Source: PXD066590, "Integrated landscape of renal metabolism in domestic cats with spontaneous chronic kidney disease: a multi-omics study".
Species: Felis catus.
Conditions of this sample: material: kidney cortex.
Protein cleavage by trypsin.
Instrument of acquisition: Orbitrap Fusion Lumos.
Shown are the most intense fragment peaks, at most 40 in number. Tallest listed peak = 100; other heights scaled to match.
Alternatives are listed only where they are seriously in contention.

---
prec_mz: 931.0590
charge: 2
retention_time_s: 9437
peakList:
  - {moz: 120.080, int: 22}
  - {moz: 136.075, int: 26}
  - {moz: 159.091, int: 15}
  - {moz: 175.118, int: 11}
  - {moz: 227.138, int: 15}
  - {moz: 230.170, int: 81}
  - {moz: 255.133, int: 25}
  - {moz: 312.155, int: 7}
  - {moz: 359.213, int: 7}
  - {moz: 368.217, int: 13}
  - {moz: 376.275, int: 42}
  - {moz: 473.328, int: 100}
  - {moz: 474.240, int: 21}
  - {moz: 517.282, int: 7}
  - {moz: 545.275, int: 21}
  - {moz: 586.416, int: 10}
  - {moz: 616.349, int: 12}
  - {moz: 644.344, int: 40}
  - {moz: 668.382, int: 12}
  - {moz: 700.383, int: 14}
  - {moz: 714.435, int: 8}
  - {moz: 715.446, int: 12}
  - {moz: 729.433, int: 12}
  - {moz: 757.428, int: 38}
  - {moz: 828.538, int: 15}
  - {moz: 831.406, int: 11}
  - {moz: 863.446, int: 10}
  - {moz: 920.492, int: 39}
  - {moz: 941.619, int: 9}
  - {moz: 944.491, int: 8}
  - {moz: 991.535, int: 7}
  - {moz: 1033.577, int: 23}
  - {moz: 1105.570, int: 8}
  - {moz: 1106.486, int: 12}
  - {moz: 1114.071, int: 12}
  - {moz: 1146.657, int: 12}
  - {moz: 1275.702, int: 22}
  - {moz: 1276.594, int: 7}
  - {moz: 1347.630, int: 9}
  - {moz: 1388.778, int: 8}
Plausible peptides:
1. [TMT6plex]-EDAVLYLLEIPK[TMT6plex] (99%)
Modifications: a TMT 6/10/11-plex tag on the N-terminus and a TMT 6/10/11-plex tag on K12
Calculated monoisotopic mass: 1860.1014 Da
Matched intensity: 69%
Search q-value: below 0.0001
Source protein: Tight junction protein 2 (TJP2, A0ABI7ZKL8)
Position in protein: 665-676
Protein's organism: Felis catus
Observed mass: 1860.103 Da
Marked peaks:
473.33,y2
230.17,whole tag
376.28,y1
644.34,b4
920.49,b6
757.43,b5
136.08,immonium Y
1033.58,b7
1275.70,b9
545.28,b3
474.24,b2
828.54,y5
616.35,a4
1146.66,b8
729.43,a5
586.42,y3
941.62,y6
1388.78,b10
517.28,a3
359.21,b1